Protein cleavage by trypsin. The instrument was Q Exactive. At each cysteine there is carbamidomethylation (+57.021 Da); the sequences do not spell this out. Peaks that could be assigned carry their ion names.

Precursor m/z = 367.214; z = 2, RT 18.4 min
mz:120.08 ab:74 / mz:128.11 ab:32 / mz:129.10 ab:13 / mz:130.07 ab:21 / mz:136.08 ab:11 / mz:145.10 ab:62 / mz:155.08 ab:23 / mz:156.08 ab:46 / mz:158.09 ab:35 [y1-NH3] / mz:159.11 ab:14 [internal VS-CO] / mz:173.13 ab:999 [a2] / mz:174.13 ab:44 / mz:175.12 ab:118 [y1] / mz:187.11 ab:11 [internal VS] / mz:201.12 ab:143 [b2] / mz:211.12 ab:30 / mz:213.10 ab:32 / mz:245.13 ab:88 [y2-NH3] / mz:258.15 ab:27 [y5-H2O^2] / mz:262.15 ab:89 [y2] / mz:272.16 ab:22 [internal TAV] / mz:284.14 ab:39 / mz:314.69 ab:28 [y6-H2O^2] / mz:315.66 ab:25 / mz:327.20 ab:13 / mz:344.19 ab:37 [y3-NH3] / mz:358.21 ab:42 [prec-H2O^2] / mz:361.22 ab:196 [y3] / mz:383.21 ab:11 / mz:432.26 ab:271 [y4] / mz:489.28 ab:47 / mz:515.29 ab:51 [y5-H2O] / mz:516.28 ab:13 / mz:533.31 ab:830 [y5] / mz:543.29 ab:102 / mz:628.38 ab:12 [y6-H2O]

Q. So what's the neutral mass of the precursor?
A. First m/z − 1.00728, then × 2: 732.413 Da.

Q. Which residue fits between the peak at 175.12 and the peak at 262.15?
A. Peak-to-peak difference 87.03; matches serine (S), residue mass 87.03.

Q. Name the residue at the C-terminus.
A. R, that is, arginine.

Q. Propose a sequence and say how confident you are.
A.
  SLTAVSR	almost certain

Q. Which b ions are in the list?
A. b2.